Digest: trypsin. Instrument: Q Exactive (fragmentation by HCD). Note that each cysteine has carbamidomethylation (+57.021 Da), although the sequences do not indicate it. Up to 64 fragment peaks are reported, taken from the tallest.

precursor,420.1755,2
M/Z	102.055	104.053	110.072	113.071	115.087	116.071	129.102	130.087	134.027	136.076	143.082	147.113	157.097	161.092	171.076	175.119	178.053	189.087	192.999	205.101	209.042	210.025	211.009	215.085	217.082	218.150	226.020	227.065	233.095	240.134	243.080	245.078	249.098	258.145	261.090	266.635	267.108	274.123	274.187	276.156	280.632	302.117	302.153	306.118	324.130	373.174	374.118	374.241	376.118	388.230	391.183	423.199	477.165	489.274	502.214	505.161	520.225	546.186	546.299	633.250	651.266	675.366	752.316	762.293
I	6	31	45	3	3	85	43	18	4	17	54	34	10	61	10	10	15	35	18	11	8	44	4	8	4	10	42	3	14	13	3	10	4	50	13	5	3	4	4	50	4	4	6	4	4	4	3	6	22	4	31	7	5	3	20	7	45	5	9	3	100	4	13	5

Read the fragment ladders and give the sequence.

The precursor sits at m/z 420.1755 with charge 2+, so the neutral mass is 838.336 Da.

y-ion ladder, read starting at the C-terminus, from H2O plus a proton (19.018):
y1 147.113: +128.095 = K
y2 276.156: +129.043 = E
y3 391.183: +115.027 = D
y4 520.225: +129.042 = E
y5 651.266: +131.041 = M
y6 752.316: +101.050 = T
MH+ minus the last y ion: 87.03 = S

The sequence assigned to this spectrum is STMEDEK, and its computed mass is 838.338 Da.

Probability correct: 99%
Peak annotations: 102.055 [imm E] | 104.053 [imm M] | 129.102 [y1-H2O+] | 130.087 [y1-NH3+] | 147.113 [y1+] | 161.092 [a2+] | 171.076 [b2-H2O+] | 189.087 [b2+] | 205.101 [int(TM-CO)] | 215.085 [int(TM-H2O)] | 217.082 [int(ED-CO)] | 227.065 [int(ED-H2O)] | 233.095 [int(TM)] | 243.080 [int(ME-H2O)] | 245.078 [int(ED)] | 258.145 [y2-H2O+] | 261.090 [int(ME)] | 276.156 [y2+] | 302.117 [b3-H2O+] | 373.174 [y3-H2O+] | 374.118 [int(EDE)] | 376.118 [int(MED)] | 391.183 [y3+] | 477.165 [int(TMED)] | 502.214 [y4-H2O+] | 505.161 [int(MEDE)] | 520.225 [y4+] | 546.186 [b5-H2O+] | 633.250 [y5-H2O+] | 651.266 [y5+] | 752.316 [y6+]